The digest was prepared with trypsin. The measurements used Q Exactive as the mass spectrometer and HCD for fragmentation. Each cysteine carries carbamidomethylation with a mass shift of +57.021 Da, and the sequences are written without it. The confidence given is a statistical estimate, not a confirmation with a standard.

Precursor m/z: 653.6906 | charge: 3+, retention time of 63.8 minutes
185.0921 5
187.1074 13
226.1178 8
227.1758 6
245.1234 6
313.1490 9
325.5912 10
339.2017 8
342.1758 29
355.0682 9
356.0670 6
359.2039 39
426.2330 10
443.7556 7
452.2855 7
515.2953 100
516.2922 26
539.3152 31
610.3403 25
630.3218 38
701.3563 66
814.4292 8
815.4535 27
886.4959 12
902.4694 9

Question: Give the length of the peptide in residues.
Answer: Residues: 19.

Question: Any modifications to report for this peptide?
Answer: No modifications to list.

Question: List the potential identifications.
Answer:
#1 SPQLLIYAATSLADGVPSR (99%)

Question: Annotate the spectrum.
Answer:
y3: 359.2039
y5: 515.2953
y6: 630.3218
y7: 701.3563
y8: 814.4292
b2: 185.0921
b3: 313.1490
b4: 426.2330
b5: 539.3152
b7: 815.4535
b8: 886.4959
y2-NH3: 245.1234
y3-NH3: 342.1758
internal-PQ: 226.1178
internal-LL: 227.1758
internal-PQL: 339.2017
internal-PQLL: 452.2855